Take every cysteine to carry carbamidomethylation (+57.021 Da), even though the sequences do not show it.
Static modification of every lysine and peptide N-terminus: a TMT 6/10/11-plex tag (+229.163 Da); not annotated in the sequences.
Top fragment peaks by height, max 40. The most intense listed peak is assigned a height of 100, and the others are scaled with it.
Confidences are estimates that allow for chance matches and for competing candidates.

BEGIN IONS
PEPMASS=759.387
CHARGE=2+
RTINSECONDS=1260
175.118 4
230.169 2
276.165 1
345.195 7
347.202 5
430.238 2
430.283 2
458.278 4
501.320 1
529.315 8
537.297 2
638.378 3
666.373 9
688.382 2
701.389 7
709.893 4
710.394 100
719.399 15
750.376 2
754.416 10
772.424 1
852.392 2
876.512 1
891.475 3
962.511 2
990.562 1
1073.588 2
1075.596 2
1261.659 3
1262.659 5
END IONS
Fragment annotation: 175.12: y1; 230.17: intact tag; 276.17: y2; 345.20: b1; 347.20: y3; 430.24: y4-H3PO4; 430.28: a2; 458.28: b2; 501.32: a3; 529.32: b3; 537.30: b8-H3PO4^2+; 638.38: a4; 666.37: b4; 710.39: parent-H3PO4^2+; 750.38: parent-H2O^2+; 754.42: y7-H3PO4; 852.39: y7; 876.51: b6; 891.48: y8-H3PO4; 962.51: y9-H3PO4; 1073.59: b8-H3PO4; 1075.60: y10-H3PO4
Peptide candidates:
1. DIAHPINT[Phospho]ATR 99%
Mods: phosphorylation on T8; Molecular formula: C59[13C]4H106N18[15N]O22P; Calculated monoisotopic mass: 1516.7602 Da; Backbone bonds with an ion: 8 of 10; Neutral mass: 1516.759 Da; Order not shown by the fragments: P5-I6, N7-T8

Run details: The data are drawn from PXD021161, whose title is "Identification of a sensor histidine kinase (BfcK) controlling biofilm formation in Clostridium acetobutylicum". The sample derives from Clostridium acetobutylicum. Digestion: trypsin. Fragmentation was carried out by HCD, with Q Exactive as the instrument.